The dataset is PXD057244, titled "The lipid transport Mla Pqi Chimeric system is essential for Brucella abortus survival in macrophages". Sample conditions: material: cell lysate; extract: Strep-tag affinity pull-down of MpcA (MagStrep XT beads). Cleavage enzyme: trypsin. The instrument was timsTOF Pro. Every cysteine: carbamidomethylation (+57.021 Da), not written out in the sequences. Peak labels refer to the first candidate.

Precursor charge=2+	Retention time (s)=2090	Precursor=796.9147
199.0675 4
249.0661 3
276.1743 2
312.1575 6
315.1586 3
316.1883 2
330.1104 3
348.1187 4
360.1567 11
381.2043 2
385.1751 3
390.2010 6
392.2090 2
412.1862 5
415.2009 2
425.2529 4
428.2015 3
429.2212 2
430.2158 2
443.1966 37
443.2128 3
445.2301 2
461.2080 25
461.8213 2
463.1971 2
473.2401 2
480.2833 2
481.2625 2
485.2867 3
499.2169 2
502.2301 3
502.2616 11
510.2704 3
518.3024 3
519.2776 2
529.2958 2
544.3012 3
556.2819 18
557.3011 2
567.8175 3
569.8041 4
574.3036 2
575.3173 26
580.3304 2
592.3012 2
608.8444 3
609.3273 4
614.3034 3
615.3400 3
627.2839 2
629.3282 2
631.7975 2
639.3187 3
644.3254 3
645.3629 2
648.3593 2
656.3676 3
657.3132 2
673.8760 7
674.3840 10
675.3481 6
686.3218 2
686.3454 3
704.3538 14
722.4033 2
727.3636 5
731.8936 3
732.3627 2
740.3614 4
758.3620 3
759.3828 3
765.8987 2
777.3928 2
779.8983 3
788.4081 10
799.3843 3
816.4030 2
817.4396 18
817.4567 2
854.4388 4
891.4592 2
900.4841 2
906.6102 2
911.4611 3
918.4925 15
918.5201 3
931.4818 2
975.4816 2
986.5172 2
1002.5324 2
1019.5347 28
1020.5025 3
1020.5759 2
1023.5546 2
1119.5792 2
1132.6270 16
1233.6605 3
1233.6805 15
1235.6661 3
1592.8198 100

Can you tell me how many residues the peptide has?
15 residues.

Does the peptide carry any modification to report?
The answer is no.

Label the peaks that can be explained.
internal-TIT: 316.1883
b3: 360.1567
y4: 390.2010
b4-H2O: 443.1966
internal-TTLE: 445.2301
b4: 461.2080
y10++: 510.2704
y5: 518.3024
b5-H2O: 556.2819
y6-H2O: 557.3011
y6: 575.3173
y13++: 673.8760
y13++ 13C: 674.3840
b6: 675.3481
y7-H2O: 686.3454
y7: 704.3538
b7-H2O: 758.3620
precursor-NH3++: 788.4081
y8: 817.4396
y9-H2O: 900.4841
y9: 918.4925
y10: 1019.5347
y11: 1132.6270
y12: 1233.6605
precursor: 1592.8198

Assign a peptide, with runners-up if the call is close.
MDLTITTLEGKDAGK
Estimated confidence: secure, 99%
Competing matches: none found

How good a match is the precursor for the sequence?
Theoretical m/z 796.9136; mass error +1.3 ppm.